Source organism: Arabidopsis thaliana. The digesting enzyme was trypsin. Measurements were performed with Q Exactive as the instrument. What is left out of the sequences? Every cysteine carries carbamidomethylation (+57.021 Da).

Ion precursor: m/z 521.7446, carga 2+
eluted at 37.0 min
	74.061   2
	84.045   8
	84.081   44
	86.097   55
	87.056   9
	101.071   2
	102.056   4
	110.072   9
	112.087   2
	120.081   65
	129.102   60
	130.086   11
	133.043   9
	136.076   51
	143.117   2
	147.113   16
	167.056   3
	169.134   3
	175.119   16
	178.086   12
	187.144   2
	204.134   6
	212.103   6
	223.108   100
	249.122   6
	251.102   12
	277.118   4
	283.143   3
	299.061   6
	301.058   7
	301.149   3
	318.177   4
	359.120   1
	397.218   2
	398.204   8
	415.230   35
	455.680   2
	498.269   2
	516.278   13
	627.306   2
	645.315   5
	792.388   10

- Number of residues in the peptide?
  Length: 9 residues.

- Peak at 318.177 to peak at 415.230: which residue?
  Measured gap 97.053 versus residue mass 97.053: a match to proline (P).

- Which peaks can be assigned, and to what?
  y1 at 147.113, y2 at 204.134, y3 at 318.177, y4 at 415.230, y5 at 516.278, y6 at 645.315, y7 at 792.388, b2 at 251.102, y1-18 at 129.102, y1-17 at 130.086, y3-17 at 301.149, y4-18 at 397.218, y4-17 at 398.204, y5-18 at 498.269, y6-18 at 627.306, a2 at 223.108, int. PN at 212.103, int. FE-28 at 249.122, int. FE at 277.118, immonium T at 74.061, immonium E-18 at 84.045, immonium K-17 at 84.081, immonium N at 87.056, immonium E at 102.056, immonium F at 120.081, immonium Y at 136.076

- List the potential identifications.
    SYFETPNGK (prob. 99%)

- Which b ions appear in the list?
  b2.